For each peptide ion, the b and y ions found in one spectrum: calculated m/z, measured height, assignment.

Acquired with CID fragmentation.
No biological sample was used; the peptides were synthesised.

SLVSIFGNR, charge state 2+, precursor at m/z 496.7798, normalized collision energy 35
175.119 [6] (y1)
201.123 [40] (b2)
247.130 [1] (y4(2+))
289.162 [9] (y2)
300.192 [38] (b3)
303.672 [1] (y5(2+))
346.183 [61] (y3)
347.188 [8] (y6(2+))
387.224 [18] (b4)
396.722 [63] (y7(2+))
453.264 [1] (y8(2+))
493.252 [15] (y4)
606.336 [23] (y5)
647.376 [25] (b6)
693.368 [100] (y6)
704.398 [4] (b7)
792.436 [63] (y7)
818.441 [1] (b8)

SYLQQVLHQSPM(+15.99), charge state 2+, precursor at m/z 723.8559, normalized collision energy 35
251.103 [2] (b2)
263.106 [42] (y2)
350.138 [5] (y3)
364.187 [2] (b3)
414.208 [1] (y7(2+))
478.197 [4] (y4)
478.237 [4] (y8(2+))
485.261 [1] (b8(2+))
492.245 [2] (b4)
542.266 [2] (y9(2+))
549.291 [1] (b9(2+))
592.807 [3] (b10(2+))
598.808 [7] (y10(2+))
615.255 [16] (y5)
620.304 [5] (b5)
641.333 [5] (b11(2+))
680.340 [1] (y11(2+))
719.372 [1] (b6)
728.340 [1] (y6)
827.408 [12] (y7)
832.456 [9] (b7)
955.467 [6] (y8)
969.515 [8] (b8)
1083.525 [3] (y9)
1097.574 [8] (b9)
1184.606 [100] (b10)
1196.609 [1] (y10)
1281.659 [1] (b11)

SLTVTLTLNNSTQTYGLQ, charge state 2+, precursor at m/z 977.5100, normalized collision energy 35
302.171 [2] (b3)
317.182 [18] (y3)
401.239 [11] (b4)
480.245 [29] (y4)
502.287 [31] (b5)
581.293 [20] (y5)
615.371 [59] (b6)
709.352 [9] (y6)
716.419 [44] (b7)
810.399 [56] (y7)
829.503 [92] (b8)
897.431 [33] (y8)
943.546 [100] (b9)
1011.474 [25] (y9)
1057.589 [79] (b10)
1125.517 [90] (y10)
1144.621 [61] (b11)
1238.601 [27] (y11)
1339.649 [75] (y12)
1373.727 [35] (b13)
1452.733 [21] (y13)
1474.775 [15] (b14)
1553.781 [15] (y14)
1637.838 [36] (b15)
1694.859 [25] (b16)
1807.944 [69] (b17)